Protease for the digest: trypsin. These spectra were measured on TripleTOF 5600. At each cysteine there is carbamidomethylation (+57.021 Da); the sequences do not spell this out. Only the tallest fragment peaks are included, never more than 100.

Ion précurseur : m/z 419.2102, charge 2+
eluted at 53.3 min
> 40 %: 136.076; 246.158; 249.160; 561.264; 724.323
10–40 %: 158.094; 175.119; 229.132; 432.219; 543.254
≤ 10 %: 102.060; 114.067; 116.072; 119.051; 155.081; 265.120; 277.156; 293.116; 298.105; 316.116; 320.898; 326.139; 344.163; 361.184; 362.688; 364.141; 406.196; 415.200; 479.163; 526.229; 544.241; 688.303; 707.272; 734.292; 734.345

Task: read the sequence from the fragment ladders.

The 2+ precursor at m/z 419.2102 corresponds to a neutral mass of 836.406 Da.

y ladder from the C-terminus, baseline water + proton = 19.018:
y1 175.119: +156.101 = R
y2 246.158: +71.039 = A
y3 361.184: +115.026 = D
y4 432.219: +71.035 = A
y5 561.264: +129.045 = E
y6 724.323: +163.059 = Y
From the final y ion to the whole peptide (MH+): 113.09 = L/I

b-ion series, N-terminus onward, starting at 1.007 (a proton):
b2 277.156: +276.149 = possibly L/I + Y
b3 406.196: +129.040 = E

For the matched peptide, LYEADAR, the calculated mass is 836.403 Da. Caveat: nothing in these steps tells L from I.

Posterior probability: 0.99
Assigned peaks: [(136.076, "immonium Y"), (158.094, "y1-NH3"), (175.119, "y1"), (229.132, "y2-NH3"), (246.158, "y2"), (249.160, "a2"), (265.120, "int(YE-CO)"), (277.156, "b2"), (293.116, "int(YE)"), (298.105, "int(EAD-H2O)"), (316.116, "int(EAD)"), (344.163, "y3-NH3"), (361.184, "y3"), (406.196, "b3"), (415.200, "y4-NH3"), (432.219, "y4"), (543.254, "y5-H2O"), (544.241, "y5-NH3"), (561.264, "y5"), (724.323, "y6")]